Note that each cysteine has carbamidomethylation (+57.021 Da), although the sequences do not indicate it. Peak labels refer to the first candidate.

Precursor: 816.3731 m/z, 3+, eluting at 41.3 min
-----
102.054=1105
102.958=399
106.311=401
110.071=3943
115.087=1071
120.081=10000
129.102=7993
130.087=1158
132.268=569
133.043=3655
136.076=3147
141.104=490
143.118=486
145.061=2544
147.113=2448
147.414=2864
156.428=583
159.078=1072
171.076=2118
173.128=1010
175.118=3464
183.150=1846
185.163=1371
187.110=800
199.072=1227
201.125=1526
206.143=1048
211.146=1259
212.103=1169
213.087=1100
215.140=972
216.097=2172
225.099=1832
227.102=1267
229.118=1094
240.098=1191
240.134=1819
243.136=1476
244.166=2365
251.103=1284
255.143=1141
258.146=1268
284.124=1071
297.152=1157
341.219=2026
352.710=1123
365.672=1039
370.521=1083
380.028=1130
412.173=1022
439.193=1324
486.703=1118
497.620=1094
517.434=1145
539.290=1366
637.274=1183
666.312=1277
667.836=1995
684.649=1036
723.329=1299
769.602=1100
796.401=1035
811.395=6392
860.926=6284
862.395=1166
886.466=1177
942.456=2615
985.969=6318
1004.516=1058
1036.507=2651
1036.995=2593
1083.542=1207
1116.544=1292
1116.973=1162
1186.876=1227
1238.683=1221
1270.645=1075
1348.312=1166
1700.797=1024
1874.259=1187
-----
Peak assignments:
- 102.054: imm. E
- 120.081: imm. F
- 133.043: imm. C(cam)
- 136.076: imm. Y
- 145.061: b2
- 175.118: y1
- 216.097: b3
- 240.134: int. VSA-H2O
- 255.143: y2-NH3
- 258.146: int. VSA
- 539.290: y9 2+
- 666.312: y5
- 667.836: y11 2+
- 723.329: y6
- 811.395: y14 2+
- 860.926: y15 2+
- 862.395: y7-NH3
- 942.456: y16 2+
- 985.969: y17 2+
- 1036.507: y18 2+
What it could be:
1. SGACTSYVSAEQEVVRGFSCPR, probability 99%
Mods: only the fixed ones
Elemental formula: C101H159N31O36S2
Monoisotopic mass: 2446.1005 Da
Share of listed intensity explained: 42%
Bond coverage: 12 of 21
Neutral mass: 2446.097 Da
Order taken from the database: S1-G2, S9-E11, Q12-E13, V14-R16, F18-P21

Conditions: Recorded for this sample: run type: standard. Precursor fragmentation: HCD. The peptides are synthetic standards.